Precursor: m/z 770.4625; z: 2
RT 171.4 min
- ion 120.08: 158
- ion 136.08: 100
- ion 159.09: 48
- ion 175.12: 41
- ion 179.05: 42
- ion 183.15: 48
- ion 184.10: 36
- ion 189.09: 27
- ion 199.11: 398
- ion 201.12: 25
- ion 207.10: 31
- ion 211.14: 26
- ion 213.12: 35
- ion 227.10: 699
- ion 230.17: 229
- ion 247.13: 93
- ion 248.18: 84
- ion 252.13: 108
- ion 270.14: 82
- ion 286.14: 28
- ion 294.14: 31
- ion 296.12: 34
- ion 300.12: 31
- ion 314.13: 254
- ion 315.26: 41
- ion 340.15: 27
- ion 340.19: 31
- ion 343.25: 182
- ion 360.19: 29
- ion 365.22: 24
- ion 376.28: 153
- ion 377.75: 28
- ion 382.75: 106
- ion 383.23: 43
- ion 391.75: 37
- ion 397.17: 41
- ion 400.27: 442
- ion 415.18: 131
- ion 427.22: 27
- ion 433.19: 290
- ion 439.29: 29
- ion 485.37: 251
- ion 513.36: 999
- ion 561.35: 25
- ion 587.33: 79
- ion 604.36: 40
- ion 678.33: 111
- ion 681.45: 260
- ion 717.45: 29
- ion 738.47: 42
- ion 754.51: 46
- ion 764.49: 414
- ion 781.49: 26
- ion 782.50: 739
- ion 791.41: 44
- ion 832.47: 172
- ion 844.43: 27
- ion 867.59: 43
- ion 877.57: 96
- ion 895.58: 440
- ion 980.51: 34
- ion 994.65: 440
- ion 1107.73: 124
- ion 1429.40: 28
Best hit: (tmt)-LGIPATIVLPEST, very high, 99%
Modified residues: a TMT 6/10/11-plex tag on the N-terminus | Error: -1.2 ppm | Matched intensity: 79% | From protein: Serine dehydratase-like (SDSL, Q96GA7) | Protein positions: 86-98 | Organism: Homo sapiens | Measured neutral mass: 1538.910 Da | Peptide ends: one end was not made by the enzyme
Assigned peaks:
  207.10 y2
  433.19 y4
  343.25 b1
  400.27 b2
  513.36 b3
  681.45 b5
  782.50 b6
  895.58 b7
  994.65 b8
  1107.73 b9
  189.09 y2-H2O
  415.18 y4-H2O
  764.49 b6-H2O
  877.57 b7-H2O
  315.26 a1
  485.37 a3
  754.51 a6
  867.59 a7
  183.15 internal-IP-CO
  199.11 internal-PE-CO
  211.14 internal-IP
  227.10 internal-PE
  252.13 internal-PAT-H2O
  270.14 internal-PAT
  296.12 internal-PES-H2O
  314.13 internal-PES
  340.19 internal-LPE
  383.23 internal-IPAT
  427.22 internal-LPES
  230.17 intact tag

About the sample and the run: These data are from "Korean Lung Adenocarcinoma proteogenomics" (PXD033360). The specimen is from Homo sapiens. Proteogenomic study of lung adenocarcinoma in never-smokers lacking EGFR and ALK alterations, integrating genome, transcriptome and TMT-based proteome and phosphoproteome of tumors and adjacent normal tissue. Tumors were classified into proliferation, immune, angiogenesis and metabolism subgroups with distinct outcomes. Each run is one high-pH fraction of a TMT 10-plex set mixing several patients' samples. Conditions of this sample: material: lung tissue; clinical group: never-smoker lung adenocarcinoma without EGFR or ALK alteration; extract: tryptic peptides, high-pH reversed-phase fraction, global proteome; fraction: 10. The peptides come from proteins digested with trypsin. Tandem mass spectra were obtained on Q Exactive by means of HCD fragmentation.